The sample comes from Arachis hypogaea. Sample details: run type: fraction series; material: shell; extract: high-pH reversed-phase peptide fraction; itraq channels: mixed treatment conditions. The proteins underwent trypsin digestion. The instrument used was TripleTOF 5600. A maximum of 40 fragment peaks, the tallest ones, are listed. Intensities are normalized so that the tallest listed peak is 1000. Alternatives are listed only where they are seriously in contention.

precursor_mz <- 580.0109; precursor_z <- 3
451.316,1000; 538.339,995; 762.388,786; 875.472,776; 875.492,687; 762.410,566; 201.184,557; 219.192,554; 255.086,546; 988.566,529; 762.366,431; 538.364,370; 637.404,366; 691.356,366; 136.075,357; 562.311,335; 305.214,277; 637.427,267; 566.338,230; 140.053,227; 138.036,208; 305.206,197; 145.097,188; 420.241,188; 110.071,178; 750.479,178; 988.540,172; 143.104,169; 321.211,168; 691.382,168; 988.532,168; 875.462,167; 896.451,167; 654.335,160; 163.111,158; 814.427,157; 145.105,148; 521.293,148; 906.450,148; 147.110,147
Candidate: (+304.21)-GEAEAILLVSK(+304.21)
Match confidence: near certain, 99%
Theoretical neutral mass: 1737.0498 Da; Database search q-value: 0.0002; Neutral mass: 1737.011 Da
Fragment ions:
451.316,1000 "y1"; 538.339,995 "y2"; 762.388,786 "b5"; 875.472,776 "b6"; 875.492,687 "?"; 762.410,566 "?"; 201.184,557 "?"; 219.192,554 "?"; 255.086,546 "?"; 988.566,529 "b7"; 762.366,431 "?"; 538.364,370 "?"; 637.404,366 "?"; 691.356,366 "b4"; 136.075,357 "?"; 562.311,335 "b3"; 305.214,277 "whole tag"; 637.427,267 "y3"; 566.338,230 "?"; 140.053,227 "?"; 138.036,208 "?"; 305.206,197 "?"; 145.097,188 "?"; 420.241,188 "?"; 110.071,178 "?"; 750.479,178 "y4"; 988.540,172 "?"; 143.104,169 "?"; 321.211,168 "?"; 691.382,168 "?"; 988.532,168 "?"; 875.462,167 "?"; 896.451,167 "?"; 654.335,160 "?"; 163.111,158 "?"; 814.427,157 "?"; 145.105,148 "?"; 521.293,148 "?"; 906.450,148 "?"; 147.110,147 "?"